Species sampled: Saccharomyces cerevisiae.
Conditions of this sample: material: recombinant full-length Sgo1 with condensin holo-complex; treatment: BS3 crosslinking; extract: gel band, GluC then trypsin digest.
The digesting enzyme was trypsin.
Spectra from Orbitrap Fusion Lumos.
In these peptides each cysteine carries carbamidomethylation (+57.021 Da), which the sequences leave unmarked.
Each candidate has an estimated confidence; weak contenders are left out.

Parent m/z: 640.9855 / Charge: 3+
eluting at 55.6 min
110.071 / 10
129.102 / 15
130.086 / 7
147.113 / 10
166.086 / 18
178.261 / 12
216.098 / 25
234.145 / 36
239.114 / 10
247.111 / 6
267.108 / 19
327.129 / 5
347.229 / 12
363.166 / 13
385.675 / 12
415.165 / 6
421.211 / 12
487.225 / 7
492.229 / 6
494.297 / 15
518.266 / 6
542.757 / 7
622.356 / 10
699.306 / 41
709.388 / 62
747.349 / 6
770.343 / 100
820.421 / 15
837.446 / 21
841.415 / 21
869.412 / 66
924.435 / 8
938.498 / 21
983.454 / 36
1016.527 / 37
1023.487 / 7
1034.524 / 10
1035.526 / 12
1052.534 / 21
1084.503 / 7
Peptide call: SQDRPDAVNTQSQFISK
Reliability: high
Runners-up: nothing close
Mods: none
Calculated monoisotopic mass: 1919.9337 Da
Precursor error: +0.5 ppm
Bonds covered: 13 of 16
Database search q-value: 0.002
Protein match: mRNA-binding protein PUF3 (PUF3, Q07807)
Location: 188-204
Organism: Saccharomyces cerevisiae
Neutral mass: 1919.935 Da
Cleavage: one end was not made by the enzyme
Residues whose order the peaks leave open: S1-Q2, D3-R4, P5-D6
Fragment ions: b7 770.343, b8 869.412, y6 709.388, b6 699.306, b9 983.454, y2 234.145, b2 216.098, y8 938.498, y7 837.446, y9 1052.534, a8 841.415, y1-H2O 129.102, y7-NH3 820.421, y4 494.297, int(SQF) 363.166, y3 347.229, y9-H2O 13C 1035.526, b7 2+ 385.675, y5 622.356, y1 147.113, y9-H2O 1034.524, b10 2+ 542.757, b4 487.225, y1-NH3 130.086, b10 1084.503, b9 2+ 492.229